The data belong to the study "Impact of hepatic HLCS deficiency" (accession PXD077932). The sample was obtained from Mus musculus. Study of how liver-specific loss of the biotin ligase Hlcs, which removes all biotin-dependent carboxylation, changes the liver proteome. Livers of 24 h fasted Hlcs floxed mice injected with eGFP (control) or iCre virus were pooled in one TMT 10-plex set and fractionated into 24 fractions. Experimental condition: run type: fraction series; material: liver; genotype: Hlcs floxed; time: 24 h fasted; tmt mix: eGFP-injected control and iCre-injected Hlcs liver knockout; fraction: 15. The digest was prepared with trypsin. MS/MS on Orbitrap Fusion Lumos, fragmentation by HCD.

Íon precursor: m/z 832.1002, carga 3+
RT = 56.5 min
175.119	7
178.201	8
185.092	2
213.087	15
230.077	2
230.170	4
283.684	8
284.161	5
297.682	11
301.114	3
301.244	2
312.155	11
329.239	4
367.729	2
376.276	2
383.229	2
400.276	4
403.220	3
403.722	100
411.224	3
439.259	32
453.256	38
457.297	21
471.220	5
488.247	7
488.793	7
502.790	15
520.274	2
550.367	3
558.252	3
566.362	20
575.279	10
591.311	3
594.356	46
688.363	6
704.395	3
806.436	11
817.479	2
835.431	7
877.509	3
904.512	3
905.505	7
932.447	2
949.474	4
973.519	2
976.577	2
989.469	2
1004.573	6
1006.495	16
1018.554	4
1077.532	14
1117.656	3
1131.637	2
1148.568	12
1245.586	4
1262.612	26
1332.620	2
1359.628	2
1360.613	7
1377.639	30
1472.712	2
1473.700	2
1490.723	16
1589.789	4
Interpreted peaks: 175.119 = y(1); 185.092 = int SP; 213.087 = int PD; 230.077 = int N[Deamidated]N; 230.170 = whole tag; 297.682 = b(4)^2+; 301.114 = int N[Deamidated]NA; 301.244 = a(1); 312.155 = int PDV; 329.239 = b(1); 400.276 = b(2); 403.722 = b(6)^2+; 411.224 = int PDVV; 453.256 = b(7)^2+; 457.297 = b(3); 471.220 = y(4)-NH3; 488.247 = y(4); 502.790 = b(8)^2+; 558.252 = y(5)-NH3; 566.362 = a(4); 575.279 = y(5); 594.356 = b(4); 688.363 = y(6); 806.436 = b(6); 835.431 = y(7); 877.509 = a(7); 905.505 = b(7); 932.447 = y(8)-NH3; 949.474 = y(8); 976.577 = a(8); 989.469 = y(9)-NH3; 1004.573 = b(8); 1006.495 = y(9); 1077.532 = y(10); 1117.656 = b(9); 1148.568 = y(11); 1245.586 = y(12)-NH3; 1262.612 = y(12); 1359.628 = y(13)-H2O; 1360.613 = y(13)-NH3; 1377.639 = y(13); 1472.712 = y(14)-H2O; 1473.700 = y(14)-NH3; 1490.723 = y(14); 1589.789 = y(15)
Top hit: [TMT6plex]-VAGHPDVVIN[Deamidated]NAAGNFISPSER
Chance of being right: 98%
Competing matches: nothing close
Chemical formula: C106[13C]4H173N30[15N]O35
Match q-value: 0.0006
Measured neutral mass: 2493.279 Da
Order taken from the database: P5-D6, P19-E21